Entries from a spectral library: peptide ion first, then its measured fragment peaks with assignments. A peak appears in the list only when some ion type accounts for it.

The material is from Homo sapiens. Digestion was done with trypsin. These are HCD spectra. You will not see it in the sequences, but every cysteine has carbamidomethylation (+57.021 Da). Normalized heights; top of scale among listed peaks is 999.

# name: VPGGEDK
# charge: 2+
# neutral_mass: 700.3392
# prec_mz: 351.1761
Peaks
    84.082;999 [immonium K-NH3]
    70.066;957 [immonium P]
    72.082;950 [immonium V]
    301.644;881 [y6 2+]
    129.103;702 [y1-H2O]
    147.113;453 [y1]
    130.087;317 [y1-NH3]
    505.227;301 [y5]
    602.281;198 [y6]
    102.056;134 [immonium E]
    456.173;130 [internal PGGED]
    262.140;122 [y2]
    84.045;118 [immonium E-H2O]
    197.130;81 [b2]
    341.146;65 [internal PGGE]
    169.134;58 [a2]
    101.108;51 [immonium K]
    88.040;51 [immonium D]
    448.206;40 [y4]
Chance of being right: 95%